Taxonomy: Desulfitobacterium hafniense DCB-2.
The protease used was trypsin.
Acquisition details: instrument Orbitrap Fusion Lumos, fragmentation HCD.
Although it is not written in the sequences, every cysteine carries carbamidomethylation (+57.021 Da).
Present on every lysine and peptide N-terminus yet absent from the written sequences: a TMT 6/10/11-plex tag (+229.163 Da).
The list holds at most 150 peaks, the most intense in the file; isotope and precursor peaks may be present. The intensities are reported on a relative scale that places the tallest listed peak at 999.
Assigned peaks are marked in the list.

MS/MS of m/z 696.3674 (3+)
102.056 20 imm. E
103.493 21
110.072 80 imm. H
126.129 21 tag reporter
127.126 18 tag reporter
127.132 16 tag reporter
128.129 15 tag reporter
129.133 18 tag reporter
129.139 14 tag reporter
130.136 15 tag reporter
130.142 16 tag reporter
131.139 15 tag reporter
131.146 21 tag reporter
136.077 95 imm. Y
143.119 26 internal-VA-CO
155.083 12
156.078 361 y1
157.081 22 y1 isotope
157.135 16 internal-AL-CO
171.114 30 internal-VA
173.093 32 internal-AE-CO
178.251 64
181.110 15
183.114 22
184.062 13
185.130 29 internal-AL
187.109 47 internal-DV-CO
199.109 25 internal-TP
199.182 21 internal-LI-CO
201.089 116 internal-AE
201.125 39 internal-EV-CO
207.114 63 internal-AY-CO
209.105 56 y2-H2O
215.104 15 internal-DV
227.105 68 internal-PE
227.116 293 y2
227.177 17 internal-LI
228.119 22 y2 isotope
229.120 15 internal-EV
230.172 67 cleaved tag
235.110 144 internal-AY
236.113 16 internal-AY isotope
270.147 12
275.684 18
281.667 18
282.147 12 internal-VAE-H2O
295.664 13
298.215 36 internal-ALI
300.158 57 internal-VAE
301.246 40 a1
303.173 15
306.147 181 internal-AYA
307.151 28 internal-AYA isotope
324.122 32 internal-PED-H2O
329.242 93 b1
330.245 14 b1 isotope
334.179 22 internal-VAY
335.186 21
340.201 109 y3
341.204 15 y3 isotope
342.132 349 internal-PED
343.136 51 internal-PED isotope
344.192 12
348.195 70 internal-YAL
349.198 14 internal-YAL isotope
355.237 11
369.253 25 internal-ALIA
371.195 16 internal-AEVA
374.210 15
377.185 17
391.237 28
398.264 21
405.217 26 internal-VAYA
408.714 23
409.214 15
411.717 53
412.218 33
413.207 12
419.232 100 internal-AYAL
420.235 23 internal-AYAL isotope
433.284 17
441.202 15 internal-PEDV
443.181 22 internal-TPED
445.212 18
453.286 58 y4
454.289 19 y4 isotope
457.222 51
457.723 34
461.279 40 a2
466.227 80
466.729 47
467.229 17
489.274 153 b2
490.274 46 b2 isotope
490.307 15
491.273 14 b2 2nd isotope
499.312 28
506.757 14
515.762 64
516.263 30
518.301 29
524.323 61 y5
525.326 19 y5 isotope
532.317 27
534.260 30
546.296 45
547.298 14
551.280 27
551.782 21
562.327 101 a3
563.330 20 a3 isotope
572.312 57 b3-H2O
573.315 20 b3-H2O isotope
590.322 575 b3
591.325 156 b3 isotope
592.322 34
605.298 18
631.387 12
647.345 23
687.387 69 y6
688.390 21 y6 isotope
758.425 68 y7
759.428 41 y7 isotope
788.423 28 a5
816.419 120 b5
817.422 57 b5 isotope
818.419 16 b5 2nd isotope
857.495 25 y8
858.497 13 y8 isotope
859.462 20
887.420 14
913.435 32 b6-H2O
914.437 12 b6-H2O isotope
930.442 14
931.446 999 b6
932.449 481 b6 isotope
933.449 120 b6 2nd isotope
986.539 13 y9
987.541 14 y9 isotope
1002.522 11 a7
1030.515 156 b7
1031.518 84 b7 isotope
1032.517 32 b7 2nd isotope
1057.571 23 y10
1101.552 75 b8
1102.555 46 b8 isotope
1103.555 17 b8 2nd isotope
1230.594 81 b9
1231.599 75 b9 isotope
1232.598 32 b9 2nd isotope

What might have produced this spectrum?
VCTPEDVAEVAYALIAH
Estimated confidence: high, 99%

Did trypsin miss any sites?
No, none.